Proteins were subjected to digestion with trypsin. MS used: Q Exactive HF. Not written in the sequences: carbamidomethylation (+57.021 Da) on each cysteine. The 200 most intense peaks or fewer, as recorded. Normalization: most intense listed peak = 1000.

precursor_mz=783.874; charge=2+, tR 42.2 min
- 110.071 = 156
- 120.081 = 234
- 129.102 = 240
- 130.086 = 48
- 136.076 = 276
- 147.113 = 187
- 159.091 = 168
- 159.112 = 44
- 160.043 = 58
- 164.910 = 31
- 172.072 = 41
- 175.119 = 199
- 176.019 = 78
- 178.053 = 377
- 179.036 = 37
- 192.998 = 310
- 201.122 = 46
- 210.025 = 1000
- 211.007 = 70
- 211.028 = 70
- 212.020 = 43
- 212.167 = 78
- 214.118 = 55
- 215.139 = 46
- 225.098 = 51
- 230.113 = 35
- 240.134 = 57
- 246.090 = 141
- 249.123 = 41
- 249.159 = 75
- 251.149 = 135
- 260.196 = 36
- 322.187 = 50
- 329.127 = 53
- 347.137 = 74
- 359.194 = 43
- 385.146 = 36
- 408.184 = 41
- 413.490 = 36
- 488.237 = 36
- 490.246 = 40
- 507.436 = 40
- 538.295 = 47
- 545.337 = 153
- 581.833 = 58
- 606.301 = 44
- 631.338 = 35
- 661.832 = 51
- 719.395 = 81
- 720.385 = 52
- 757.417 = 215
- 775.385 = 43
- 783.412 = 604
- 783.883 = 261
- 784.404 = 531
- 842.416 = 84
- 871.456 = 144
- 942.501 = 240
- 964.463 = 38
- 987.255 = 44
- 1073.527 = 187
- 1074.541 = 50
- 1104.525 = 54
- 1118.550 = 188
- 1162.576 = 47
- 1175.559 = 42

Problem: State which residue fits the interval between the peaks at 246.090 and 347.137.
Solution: The difference is 101.047, which corresponds to threonine (T), residue mass 101.048.

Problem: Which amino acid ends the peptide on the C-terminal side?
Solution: R (arginine).

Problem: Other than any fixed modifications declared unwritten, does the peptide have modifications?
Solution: No, none to report.

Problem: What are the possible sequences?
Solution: {"MNTFMANPDKIER": "secure"}

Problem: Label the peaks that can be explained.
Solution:
120.08	immonium F
175.12	y1
246.09	b2
329.13	b3-H2O
347.14	b3
545.34	y4
757.42	y6
871.46	y7
942.50	y8
1073.53	y9

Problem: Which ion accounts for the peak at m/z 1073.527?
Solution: m/z 1073.527 represents y9, namely the last 9 residues (MANPDKIER), charge 1+.

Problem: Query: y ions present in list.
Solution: y1, y4, y6, y7, y8 and y9.